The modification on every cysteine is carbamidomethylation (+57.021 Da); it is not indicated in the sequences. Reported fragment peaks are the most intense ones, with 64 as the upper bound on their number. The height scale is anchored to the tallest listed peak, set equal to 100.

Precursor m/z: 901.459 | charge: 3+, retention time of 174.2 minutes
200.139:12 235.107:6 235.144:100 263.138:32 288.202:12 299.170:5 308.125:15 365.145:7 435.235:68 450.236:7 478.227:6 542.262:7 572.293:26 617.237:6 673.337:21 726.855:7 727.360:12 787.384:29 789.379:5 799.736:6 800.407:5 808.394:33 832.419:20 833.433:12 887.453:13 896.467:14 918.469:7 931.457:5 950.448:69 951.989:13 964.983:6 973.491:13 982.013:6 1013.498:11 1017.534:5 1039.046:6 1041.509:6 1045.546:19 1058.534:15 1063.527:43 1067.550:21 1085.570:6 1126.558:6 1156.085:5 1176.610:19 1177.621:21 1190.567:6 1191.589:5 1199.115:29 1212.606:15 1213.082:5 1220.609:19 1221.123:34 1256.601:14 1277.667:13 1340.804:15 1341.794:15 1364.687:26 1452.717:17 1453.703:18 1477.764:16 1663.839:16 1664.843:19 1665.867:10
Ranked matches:
- (carb)-YVSGYGLQKGELSTLLYNTHPYR | confident, 99%
PTMs: carbamylation on the N-terminus
Monoisotopic mass: 2701.3500 Da
Share of listed intensity explained: 49%
Bonds covered: 14 of 22
Order not shown by the fragments: Y1-V2, S3-Y5, G6-Q8, G10-E11, P21-R23
Explained peaks:
y3	435.235
y4	572.293
y5	673.337
y6	787.384
y7	950.448
y8	1063.527
y9	1176.610
y10	1277.667
y11	1364.687
y12	1477.764
y14	1663.839
y14++	832.419
y15++	896.467
y18++	1045.546
y21++	1199.115
y21+++	799.736
y15-H2O++	887.453
y16-NH3++	951.989
internal GLQ	299.170
internal SGY	308.125
internal SGYG	365.145
y9 13C	1177.621
y14 13C	1664.843

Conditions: Species of origin: Homo sapiens. Sample details: strain: LoVo. The protease here was trypsin. Precursor fragmentation: HCD.